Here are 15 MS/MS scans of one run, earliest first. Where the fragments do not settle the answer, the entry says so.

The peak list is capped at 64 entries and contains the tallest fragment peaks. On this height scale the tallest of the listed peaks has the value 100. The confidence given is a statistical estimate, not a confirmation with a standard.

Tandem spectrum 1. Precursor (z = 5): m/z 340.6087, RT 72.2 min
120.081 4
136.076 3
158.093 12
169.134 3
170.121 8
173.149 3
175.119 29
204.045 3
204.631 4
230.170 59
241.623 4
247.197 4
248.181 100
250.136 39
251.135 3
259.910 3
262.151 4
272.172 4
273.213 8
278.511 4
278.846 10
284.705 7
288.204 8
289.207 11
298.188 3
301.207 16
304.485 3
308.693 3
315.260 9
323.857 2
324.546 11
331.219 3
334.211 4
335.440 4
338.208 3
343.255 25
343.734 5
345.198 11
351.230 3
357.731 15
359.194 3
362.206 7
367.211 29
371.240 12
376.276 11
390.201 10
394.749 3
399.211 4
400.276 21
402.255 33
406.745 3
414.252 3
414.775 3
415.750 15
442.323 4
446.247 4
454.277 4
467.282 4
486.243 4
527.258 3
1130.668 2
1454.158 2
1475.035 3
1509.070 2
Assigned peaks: none made
Likeliest peptide: unknown

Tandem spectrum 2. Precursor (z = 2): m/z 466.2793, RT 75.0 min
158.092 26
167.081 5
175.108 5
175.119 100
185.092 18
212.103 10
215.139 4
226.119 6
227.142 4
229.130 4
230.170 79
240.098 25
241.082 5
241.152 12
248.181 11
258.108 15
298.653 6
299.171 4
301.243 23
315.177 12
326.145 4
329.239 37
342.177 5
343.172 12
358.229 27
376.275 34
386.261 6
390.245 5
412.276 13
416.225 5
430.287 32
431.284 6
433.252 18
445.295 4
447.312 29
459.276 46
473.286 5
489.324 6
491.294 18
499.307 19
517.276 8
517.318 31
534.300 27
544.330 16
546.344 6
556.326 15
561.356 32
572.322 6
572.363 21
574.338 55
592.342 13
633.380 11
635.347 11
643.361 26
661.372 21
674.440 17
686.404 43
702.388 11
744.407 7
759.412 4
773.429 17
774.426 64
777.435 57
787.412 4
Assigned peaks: none made
Likeliest peptide: unassigned

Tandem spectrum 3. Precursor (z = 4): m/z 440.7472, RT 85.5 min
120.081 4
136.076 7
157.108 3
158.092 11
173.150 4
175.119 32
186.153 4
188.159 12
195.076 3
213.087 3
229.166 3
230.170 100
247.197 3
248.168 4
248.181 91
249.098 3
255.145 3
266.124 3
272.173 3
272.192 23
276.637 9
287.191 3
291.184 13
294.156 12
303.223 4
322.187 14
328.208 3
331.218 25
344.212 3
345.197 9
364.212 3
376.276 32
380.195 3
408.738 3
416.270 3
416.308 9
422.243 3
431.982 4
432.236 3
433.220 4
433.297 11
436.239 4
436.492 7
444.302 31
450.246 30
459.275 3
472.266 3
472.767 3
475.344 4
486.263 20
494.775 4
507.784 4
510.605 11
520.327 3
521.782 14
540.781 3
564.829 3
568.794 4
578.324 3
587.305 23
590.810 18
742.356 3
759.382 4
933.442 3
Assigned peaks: none made
Likeliest peptide: unassigned

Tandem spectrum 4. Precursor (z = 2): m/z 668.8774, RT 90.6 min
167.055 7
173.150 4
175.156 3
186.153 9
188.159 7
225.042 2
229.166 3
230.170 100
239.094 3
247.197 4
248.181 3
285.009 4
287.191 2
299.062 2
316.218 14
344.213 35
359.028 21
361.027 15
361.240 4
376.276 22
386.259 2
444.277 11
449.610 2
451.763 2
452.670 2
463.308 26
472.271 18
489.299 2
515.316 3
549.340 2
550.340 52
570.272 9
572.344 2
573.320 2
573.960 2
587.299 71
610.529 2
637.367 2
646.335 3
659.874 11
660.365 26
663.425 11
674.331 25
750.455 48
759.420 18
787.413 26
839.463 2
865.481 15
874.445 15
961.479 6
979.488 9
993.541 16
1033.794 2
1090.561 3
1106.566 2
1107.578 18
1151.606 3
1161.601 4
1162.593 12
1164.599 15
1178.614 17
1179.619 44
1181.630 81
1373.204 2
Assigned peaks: cleaved tag = 230.17, b1 = 287.19, y1 = 376.28, b2 = 386.26, y2 = 463.31, y3 = 550.34, y4 = 637.37, precursor-H2O^2 = 659.87, precursor-NH3^2 = 660.37, a6 = 759.42, b6 = 787.41, b7 = 874.45, b8 = 961.48
Likeliest peptide: [+229.1629]-GVNAESSSK[+229.1629], 0.70

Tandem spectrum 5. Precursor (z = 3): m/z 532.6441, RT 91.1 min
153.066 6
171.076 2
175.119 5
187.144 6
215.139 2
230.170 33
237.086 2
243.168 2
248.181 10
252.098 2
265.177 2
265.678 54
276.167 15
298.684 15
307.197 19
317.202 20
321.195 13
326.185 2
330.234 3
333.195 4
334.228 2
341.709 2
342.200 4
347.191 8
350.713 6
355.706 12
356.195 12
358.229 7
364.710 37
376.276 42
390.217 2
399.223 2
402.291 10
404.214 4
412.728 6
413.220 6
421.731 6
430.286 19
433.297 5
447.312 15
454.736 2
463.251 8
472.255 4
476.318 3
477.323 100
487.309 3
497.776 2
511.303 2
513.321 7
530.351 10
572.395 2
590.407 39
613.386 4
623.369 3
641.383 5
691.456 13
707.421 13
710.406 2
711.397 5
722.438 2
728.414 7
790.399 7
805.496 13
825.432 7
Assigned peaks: none made
Likeliest peptide: no reliable match

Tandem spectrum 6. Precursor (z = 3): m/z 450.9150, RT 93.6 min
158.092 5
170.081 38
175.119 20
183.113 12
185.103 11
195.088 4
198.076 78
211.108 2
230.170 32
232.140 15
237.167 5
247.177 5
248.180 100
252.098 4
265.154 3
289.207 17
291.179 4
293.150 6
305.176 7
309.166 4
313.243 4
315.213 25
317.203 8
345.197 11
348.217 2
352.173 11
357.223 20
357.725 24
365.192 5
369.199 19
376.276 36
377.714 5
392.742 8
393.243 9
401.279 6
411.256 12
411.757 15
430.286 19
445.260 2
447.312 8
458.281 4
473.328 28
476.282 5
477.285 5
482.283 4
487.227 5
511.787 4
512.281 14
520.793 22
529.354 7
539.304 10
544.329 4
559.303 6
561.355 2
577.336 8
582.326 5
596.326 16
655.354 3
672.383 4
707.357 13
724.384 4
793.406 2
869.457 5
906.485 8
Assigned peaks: none made
Likeliest peptide: unassigned

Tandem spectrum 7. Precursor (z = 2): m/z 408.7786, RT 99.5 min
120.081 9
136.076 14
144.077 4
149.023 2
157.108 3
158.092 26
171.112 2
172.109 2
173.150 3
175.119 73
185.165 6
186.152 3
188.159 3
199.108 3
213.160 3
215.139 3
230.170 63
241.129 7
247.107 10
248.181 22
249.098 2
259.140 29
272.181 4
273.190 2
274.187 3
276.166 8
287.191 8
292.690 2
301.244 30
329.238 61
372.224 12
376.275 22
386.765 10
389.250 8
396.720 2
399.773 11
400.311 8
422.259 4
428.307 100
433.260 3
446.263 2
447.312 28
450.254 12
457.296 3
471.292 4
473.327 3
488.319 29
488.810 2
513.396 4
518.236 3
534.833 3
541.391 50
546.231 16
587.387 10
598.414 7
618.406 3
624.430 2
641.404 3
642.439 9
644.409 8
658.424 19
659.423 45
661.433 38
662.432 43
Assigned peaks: none made
Likeliest peptide: no confident match

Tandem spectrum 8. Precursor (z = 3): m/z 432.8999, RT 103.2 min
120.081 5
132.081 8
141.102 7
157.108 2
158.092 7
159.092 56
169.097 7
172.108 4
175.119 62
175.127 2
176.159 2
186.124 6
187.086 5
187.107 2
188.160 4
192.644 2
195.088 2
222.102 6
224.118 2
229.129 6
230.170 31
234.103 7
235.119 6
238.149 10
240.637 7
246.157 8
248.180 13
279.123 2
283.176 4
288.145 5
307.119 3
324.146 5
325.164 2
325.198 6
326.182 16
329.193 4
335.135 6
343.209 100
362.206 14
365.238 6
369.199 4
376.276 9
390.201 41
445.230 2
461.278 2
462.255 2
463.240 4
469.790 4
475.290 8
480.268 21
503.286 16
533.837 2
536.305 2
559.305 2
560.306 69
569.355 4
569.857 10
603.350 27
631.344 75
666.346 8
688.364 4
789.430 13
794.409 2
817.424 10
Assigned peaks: none made
Likeliest peptide: not identified

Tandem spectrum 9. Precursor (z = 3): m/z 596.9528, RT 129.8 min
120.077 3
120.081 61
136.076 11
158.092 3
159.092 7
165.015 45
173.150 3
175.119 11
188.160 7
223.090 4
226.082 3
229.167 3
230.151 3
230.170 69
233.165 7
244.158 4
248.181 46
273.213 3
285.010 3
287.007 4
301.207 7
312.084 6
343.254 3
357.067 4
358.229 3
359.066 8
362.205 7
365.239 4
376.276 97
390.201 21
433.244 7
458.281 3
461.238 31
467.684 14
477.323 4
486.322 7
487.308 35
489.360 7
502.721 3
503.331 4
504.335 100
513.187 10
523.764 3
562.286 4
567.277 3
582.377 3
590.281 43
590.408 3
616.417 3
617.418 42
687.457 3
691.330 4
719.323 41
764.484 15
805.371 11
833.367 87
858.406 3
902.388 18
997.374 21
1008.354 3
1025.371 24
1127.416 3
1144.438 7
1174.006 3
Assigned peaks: none made
Likeliest peptide: no reliable match

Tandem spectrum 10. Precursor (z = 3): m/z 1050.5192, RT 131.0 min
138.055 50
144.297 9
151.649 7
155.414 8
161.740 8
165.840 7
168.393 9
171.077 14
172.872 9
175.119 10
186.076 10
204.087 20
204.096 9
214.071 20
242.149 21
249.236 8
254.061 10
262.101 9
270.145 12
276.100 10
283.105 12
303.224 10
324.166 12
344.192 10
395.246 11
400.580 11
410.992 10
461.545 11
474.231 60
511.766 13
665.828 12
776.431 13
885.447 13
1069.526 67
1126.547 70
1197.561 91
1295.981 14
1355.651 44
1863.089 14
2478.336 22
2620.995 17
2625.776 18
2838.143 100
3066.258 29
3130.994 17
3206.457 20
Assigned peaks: none made
Likeliest peptide: unidentified

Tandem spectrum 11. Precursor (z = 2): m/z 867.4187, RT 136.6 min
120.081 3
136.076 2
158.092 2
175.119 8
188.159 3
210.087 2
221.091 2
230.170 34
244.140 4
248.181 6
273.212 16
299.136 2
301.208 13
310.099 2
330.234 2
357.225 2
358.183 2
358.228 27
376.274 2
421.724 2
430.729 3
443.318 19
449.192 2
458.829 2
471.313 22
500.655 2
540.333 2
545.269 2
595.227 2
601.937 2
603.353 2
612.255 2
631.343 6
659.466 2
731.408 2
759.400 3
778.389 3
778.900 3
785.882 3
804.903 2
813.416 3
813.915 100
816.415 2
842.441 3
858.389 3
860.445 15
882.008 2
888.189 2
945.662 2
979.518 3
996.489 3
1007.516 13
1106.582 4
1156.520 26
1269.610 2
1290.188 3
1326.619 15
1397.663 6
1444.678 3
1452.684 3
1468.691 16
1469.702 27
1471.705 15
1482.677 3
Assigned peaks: none made
Likeliest peptide: no peptide assigned

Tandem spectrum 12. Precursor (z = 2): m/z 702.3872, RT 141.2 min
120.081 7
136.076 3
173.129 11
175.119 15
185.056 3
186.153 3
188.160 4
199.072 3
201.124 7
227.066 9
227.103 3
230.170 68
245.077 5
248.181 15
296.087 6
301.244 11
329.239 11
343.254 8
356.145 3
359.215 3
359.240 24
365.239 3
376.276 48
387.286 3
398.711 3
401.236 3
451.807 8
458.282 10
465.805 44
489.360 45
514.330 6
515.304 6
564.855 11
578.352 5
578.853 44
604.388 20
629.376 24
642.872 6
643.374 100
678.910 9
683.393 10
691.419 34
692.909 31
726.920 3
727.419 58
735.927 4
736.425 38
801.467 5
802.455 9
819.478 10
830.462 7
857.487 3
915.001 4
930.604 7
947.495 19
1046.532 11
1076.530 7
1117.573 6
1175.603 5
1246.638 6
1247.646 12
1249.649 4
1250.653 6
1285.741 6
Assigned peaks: none made
Likeliest peptide: no confident match
Seems to contain ions of: [+229.1629]-VEGPAFTDAIR [z=2] - y1 = 175.12, y3 = 359.24, b2 = 458.28, b3 = 515.30, b5 = 683.39, b6 = 830.46, y9 = 947.50, b8 = 1046.53, y10 = 1076.53, b9 = 1117.57

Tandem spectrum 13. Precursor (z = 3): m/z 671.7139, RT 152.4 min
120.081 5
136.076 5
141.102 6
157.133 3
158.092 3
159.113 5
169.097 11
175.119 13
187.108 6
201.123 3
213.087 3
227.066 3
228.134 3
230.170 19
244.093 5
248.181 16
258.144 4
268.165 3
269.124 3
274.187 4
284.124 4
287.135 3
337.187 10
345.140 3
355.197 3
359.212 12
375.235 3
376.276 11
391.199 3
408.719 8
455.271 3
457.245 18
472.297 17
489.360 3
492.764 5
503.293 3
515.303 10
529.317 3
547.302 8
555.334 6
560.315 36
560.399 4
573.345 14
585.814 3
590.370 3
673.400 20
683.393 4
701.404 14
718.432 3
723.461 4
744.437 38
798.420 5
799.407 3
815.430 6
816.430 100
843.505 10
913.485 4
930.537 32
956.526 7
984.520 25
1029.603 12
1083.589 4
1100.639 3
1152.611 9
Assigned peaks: none made
Likeliest peptide: unidentified

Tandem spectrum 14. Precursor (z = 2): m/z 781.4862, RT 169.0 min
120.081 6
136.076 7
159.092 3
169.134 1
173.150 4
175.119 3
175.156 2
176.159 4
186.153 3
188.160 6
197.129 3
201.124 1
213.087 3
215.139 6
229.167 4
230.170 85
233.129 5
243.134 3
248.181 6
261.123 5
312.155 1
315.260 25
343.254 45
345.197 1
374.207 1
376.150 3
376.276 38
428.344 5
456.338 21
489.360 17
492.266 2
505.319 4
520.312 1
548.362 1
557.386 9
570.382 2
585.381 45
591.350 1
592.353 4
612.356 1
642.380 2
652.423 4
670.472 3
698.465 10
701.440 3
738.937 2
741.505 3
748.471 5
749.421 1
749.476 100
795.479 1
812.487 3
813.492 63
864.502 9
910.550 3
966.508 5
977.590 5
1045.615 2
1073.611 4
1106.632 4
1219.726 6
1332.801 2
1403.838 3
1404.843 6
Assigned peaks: Imm-Y = 136.08, internal DP = 213.09, internal LE-CO = 215.14, cleaved tag = 230.17, internal PY-CO = 233.13, internal LE = 243.13, internal PY = 261.12, a1 = 315.26, b1 = 343.25, internal PYL = 374.21, internal DPY = 376.15, y1 = 376.28, a2 = 428.34, b2 = 456.34, y2 = 489.36, a3 = 557.39, b3 = 585.38, y3 = 652.42, a4 = 670.47, b4 = 698.47, y4 = 749.48, b5-H2O = 795.48, b5 = 813.49, y5 = 864.50, b6 = 910.55, y6 = 977.59, a7 = 1045.62, b7 = 1073.61, y7 = 1106.63
Likeliest peptide: [+229.1629]-LLEIDPYLK[+229.1629], 0.90
Monoisotopic mass: 1560.9533 Da
Intensity explained: 83%
Backbone bonds with an ion: 8 of 8

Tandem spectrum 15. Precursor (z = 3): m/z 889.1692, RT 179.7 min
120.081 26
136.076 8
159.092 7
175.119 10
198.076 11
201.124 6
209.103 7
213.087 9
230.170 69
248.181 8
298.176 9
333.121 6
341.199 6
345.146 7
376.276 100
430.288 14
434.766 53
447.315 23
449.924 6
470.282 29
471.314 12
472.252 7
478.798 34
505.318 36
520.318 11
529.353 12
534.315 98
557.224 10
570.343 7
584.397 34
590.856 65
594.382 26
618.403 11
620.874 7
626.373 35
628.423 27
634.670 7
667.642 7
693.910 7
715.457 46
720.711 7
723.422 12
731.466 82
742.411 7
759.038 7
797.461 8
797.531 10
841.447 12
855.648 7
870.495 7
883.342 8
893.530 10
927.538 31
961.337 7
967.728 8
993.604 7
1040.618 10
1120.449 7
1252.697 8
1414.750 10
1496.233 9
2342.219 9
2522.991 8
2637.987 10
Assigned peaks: Imm-F = 120.08, Imm-Y = 136.08, internal HA = 209.10, cleaved tag = 230.17, y1 = 376.28, b6^2 = 434.77, b7^2 = 470.28, b3 = 471.31, y2 = 505.32, b8^2 = 534.32, b4 = 584.40, b9^2 = 590.86, y3 = 618.40, b10^2 = 626.37, b5 = 731.47, y5 = 893.53, y9 = 1414.75
Likeliest peptide: [+229.1629]-GLALFHAQLAYC[+57.0215]VVQFLEK[+229.1629], 0.99
Monoisotopic mass: 2664.4867 Da
Intensity explained: 56%
Backbone bonds with an ion: 12 of 18

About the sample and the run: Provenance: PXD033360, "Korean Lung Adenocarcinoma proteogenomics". Species sampled: Homo sapiens. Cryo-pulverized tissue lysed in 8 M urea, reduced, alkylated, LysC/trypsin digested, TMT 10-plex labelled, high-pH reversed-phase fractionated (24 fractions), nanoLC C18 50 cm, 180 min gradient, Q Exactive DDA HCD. Sample details: material: lung tissue; clinical group: never-smoker lung adenocarcinoma without EGFR or ALK alteration; extract: tryptic peptides, high-pH reversed-phase fraction, global proteome; fraction: 9. Digested with trypsin. The instrument in this experiment was Q Exactive; ions were fragmented by HCD.